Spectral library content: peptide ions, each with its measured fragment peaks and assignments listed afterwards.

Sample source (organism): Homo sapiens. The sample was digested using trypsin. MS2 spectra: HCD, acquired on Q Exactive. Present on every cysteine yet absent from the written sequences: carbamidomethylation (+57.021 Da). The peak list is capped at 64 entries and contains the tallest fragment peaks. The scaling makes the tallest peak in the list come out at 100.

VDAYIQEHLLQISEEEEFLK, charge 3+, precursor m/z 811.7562
169.098 20
169.135 16
183.114 15
187.110 31 a2
197.130 34
201.126 25
207.114 19
215.103 90 b2
235.113 21
242.152 17
254.153 16
260.201 15 y2
286.144 61 b3
350.138 18 internal DAY
391.208 41
407.247 42
421.210 20
522.248 17
536.298 17 y4
621.336 21
665.361 16 y5
734.394 17
789.905 23
790.417 30
794.403 40 y6
795.395 17
855.429 18
862.469 16
897.445 23
902.419 16
923.445 31 y7
931.481 22
931.969 24
976.496 18
993.018 32 y16(2+)
993.505 30
1010.485 100 y8
1048.471 19
1049.505 41
1050.489 15
1069.534 18 b9
1074.527 20 y17(2+)
1075.044 21
1079.560 23
1110.063 26 y18(2+)
1110.561 38 y18(2+)+i
1123.572 42 y9
1124.540 26
1138.582 17
1162.548 19
1167.565 24 y19(2+)
1168.084 20
1182.612 31 b10
1234.560 18 y10-NH3
1249.575 22
1251.652 44
1252.619 22
1310.666 24 b11
1350.626 18
1364.715 32 y11
1365.699 19
1478.761 15
1578.781 16
1579.811 16
Estimated probability: 0.99

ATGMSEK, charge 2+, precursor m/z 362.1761
61.041 36
72.379 34
89.615 35
100.077 45
129.103 56 y1-H2O
145.098 100 a2
147.113 49 y1
173.092 36 b2
213.696 85
223.995 51
244.980 46
286.950 67
300.958 46
302.150 42
344.017 51
344.176 35
487.259 39
551.252 89 y5
652.294 43 y6
675.010 38
Estimated probability: 0.85